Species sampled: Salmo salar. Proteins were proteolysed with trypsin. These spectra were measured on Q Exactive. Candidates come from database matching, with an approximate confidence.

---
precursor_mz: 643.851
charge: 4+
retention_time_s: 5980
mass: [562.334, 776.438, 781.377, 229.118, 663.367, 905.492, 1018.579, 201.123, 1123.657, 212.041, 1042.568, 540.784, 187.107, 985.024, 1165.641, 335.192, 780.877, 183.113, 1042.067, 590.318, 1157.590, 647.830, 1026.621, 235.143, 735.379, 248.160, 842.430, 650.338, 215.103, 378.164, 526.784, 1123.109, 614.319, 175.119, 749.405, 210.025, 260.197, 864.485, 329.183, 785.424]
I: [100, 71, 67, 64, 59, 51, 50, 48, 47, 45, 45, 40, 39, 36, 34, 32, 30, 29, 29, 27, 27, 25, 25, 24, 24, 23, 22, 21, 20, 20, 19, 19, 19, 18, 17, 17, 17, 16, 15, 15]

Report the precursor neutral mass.
Subtract 1.00728 from the m/z and multiply the result by 4: 2571.375 Da.

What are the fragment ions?
y2 248.160 | y3 335.192 | y7 663.367 | y9 905.492 | y10 1018.579 | y11 1165.641 | y15++ 785.424 | y18++ 985.024 | y20++ 1123.109 | b2 229.118 | b10 1157.590 | a2 201.123 | int. ITGG 329.183 | int. DVY 378.164

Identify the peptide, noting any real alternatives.
IDVYINERPGIHFLEITGGLSTK
ID confidence: confident

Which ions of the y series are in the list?
y2, y3, y7, y9, y10, y11, y15, y18 and y20.

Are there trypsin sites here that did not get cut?
None.

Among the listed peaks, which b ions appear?
b2 and b10.